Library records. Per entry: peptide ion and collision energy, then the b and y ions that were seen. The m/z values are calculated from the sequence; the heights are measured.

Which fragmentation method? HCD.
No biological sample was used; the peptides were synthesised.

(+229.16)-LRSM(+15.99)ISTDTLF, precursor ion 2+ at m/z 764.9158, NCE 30
166.09 6 y1
279.17 9 y2
343.25 7 b1
423.76 1 b5(2+)
467.27 2 b6(2+)
499.36 1 b2
517.80 2 b7(2+)
575.31 57 b8(2+)
625.83 49 b9(2+)
682.38 45 b10(2+)
733.42 100 b4
846.51 1 b5
1149.61 5 b8
1250.66 5 b9
1363.75 1 b10

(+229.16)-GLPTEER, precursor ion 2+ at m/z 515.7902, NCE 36
175.12 72 y1
287.19 25 b1
304.16 100 y2
400.28 74 b2
497.33 2 b3
598.38 26 b4
631.30 30 y5
727.42 67 b5
744.39 8 y6
856.46 30 b6

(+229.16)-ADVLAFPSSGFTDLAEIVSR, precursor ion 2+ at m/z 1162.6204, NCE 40
175.12 12 y1
262.15 4 y2
301.21 13 b1
361.22 5 y3
416.23 100 b2
474.30 16 y4
515.30 55 b3
628.39 68 b4
699.42 72 b5
787.47 46 y7
846.49 30 b6
902.49 3 y8
1003.54 4 y9
1030.58 2 b8
1117.61 2 b9
1150.61 2 y10
1174.63 1 b10
1207.63 7 y11
1294.66 5 y12
1321.70 1 b11
1381.70 6 y13
1478.75 45 y14
1537.77 2 b13
1625.82 12 y15
1696.85 12 y16
1809.94 7 y17
1909.01 4 y18

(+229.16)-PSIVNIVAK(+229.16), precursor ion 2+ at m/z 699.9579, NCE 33
376.28 100 y1
414.26 67 b2
447.31 67 y2
527.34 100 b3
546.38 100 y3
626.41 67 b4
659.47 33 y4
740.45 67 b5
773.51 67 y5
853.53 67 b6
872.58 67 y6
952.60 67 b7
1023.64 33 b8

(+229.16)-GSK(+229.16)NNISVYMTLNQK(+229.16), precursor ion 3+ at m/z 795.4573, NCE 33
287.19 2 b1
309.69 2 y3(2+)
366.24 3 b3(2+)
376.28 33 y1
416.76 1 y5(2+)
423.27 4 b4(2+)
480.29 40 b5(2+)
482.28 2 y6(2+)
504.33 22 y2
536.83 45 b6(2+)
580.35 100 b7(2+)
618.38 51 y3
629.88 86 b8(2+)
711.41 88 b9(2+)
731.46 28 y4
776.93 42 b10(2+)
827.45 32 y12(2+)
832.51 38 y5
845.52 1 b4
884.00 8 b12(2+)
941.02 8 b13(2+)
959.57 3 b5
963.55 19 y6
1005.05 4 b14(2+)
1006.07 3 y13(2+)
1049.59 2 y14(2+)
1072.65 3 b6
1126.61 19 y7
1159.68 4 b7
1225.68 5 y8
1258.75 3 b8
1312.71 9 y9
1421.82 2 b9
1552.86 1 b10

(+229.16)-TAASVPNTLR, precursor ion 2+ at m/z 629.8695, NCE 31
175.12 40 y1
288.20 5 y2
331.22 24 b1
389.25 3 y3
402.26 17 b2
473.29 17 b3
560.32 40 b4
600.35 29 y5
659.39 100 b5
699.41 8 y6
786.45 20 y7
857.48 23 y8
870.49 12 b7
928.52 40 y9
971.54 12 b8
1084.62 14 b9

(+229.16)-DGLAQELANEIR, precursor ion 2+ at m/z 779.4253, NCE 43
175.12 96 y1
288.20 100 y2
345.20 68 b1
358.21 2 y6(2+)
402.22 64 b2
417.25 9 y3
422.73 7 y7(2+)
515.30 76 b3
531.29 9 y4
586.34 72 b4
602.33 14 y5
714.40 56 b5
715.41 48 y6
843.44 76 b6
844.45 48 y7
956.53 21 b7
972.51 7 y8
1027.56 10 b8
1043.55 15 y9
1141.61 7 b9
1156.63 4 y10
1213.65 41 y11
1270.65 4 b10
1383.73 6 b11

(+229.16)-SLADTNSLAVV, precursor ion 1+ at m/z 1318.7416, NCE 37
317.20 42 b1
430.29 36 b2
501.32 25 b3
616.35 100 b4
717.40 21 b5
831.44 40 b6
918.47 47 b7
1031.56 21 b8
1102.59 18 b9
1201.66 3 b10

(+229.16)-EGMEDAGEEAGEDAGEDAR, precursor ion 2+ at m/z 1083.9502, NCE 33
175.12 8 y1
246.16 100 y2
359.21 21 b1
361.18 8 y3
416.23 8 b2
547.27 5 b3
618.28 60 y6
676.32 13 b4
733.31 10 y7
791.34 52 b5
862.38 12 b6
919.38 11 y9
990.41 10 y10
1048.45 11 b8
1119.45 7 y11
1177.49 13 b9
1248.53 9 b10
1305.52 7 y13
1376.56 20 y14
1434.59 4 b12
1549.62 12 b13
1620.63 3 y16
1921.74 5 b17

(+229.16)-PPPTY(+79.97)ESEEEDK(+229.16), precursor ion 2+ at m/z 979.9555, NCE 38
327.22 18 b1
376.28 100 y1
424.28 5 b2
491.30 21 y2
620.35 18 y3
622.38 6 b4
749.39 16 y4
768.32 4 y10(2+)
816.85 22 y11(2+)
878.43 7 y5
965.46 19 y6
994.45 7 b6
1094.51 7 y7
1210.52 5 b8
1337.53 5 y8
1339.57 4 b9
1438.58 5 y9
1468.61 5 b10
1583.64 10 b11
1632.69 23 y11

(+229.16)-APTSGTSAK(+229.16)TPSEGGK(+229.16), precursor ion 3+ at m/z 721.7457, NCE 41
301.21 100 b1
376.28 11 y1
398.26 3 b2
402.23 2 y6(2+)
433.30 10 y2
490.32 36 y3
499.31 6 b3
586.34 7 b4
619.36 11 y4
630.37 29 b9(2+)
631.38 9 y8(2+)
643.36 4 b5
666.90 19 y9(2+)
680.90 19 b10(2+)
706.39 12 y5
710.41 9 y10(2+)
744.41 5 b6
760.94 4 y11(2+)
772.94 2 b12(2+)
789.45 8 y12(2+)
803.45 78 y6
831.44 6 b7
832.96 11 y13(2+)
837.46 6 b13(2+)
865.97 3 b14(2+)
883.49 7 y14(2+)
894.48 2 b15(2+)
902.48 6 b8
904.49 22 y7
932.01 49 y15(2+)
1261.75 2 y8

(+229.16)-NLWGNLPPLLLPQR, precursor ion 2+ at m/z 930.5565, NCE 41
175.12 24 y1
303.18 2 y2
344.21 100 b1
400.23 33 y3
457.30 53 b2
513.31 11 y4
626.40 6 y5
643.38 18 b3
700.40 20 b4
739.48 3 y6
814.44 68 b5
836.54 11 y7
927.52 37 b6
933.59 52 y8
1024.58 1 b7
1046.67 8 y9
1160.71 5 y10
1217.74 21 y11
1234.71 1 b9
1403.82 15 y12
1516.90 5 y13

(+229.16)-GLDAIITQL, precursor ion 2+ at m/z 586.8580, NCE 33
132.10 5 y1
260.16 10 y2
361.21 8 y3
515.30 24 b3
699.42 100 b5
812.51 49 b6
913.56 12 b7